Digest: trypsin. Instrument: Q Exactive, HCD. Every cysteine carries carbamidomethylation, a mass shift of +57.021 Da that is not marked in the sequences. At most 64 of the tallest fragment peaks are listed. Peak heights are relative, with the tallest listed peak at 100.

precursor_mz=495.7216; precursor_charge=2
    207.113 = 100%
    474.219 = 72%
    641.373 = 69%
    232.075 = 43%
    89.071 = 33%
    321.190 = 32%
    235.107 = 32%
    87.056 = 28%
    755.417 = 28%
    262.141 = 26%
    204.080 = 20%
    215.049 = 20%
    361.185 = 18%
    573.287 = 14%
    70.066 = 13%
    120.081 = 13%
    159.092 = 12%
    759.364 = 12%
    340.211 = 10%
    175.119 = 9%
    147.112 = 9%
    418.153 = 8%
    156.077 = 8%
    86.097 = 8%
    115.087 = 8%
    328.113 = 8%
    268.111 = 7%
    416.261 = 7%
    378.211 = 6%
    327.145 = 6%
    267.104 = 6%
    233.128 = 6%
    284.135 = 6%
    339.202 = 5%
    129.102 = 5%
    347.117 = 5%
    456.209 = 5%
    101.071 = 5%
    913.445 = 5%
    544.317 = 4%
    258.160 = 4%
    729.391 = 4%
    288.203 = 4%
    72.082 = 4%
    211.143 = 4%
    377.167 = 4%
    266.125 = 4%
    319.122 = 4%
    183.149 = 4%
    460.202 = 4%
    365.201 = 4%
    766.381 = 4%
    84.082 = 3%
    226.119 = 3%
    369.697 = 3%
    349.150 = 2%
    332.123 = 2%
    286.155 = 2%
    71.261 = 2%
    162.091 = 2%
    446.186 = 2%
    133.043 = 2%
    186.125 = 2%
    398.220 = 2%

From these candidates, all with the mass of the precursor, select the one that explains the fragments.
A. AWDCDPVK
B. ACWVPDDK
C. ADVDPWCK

Select B (ACWVPDDK).

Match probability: 0.99
Interpreted peaks:
  70.066 imm. P
  72.082 imm. V
  84.082 imm. K-NH3
  129.102 y1-H2O
  133.043 imm. C(cam)
  147.112 y1
  159.092 imm. W
  204.080 a2
  232.075 b2
  262.141 y2
  328.113 internal-PDD
  377.167 y3
  418.153 b3
  446.186 internal-CWV
  456.209 y4-H2O
  460.202 y7++
  474.219 y4
  573.287 y5
  759.364 y6
Another precursor seems to contribute: SFNPQQLR, charge 2, m/z 495.26; its peaks: y1 175.119, b2 235.107, y2 288.203, b3 349.150, y3 416.261, y4 544.317, y5 641.373, y6 755.417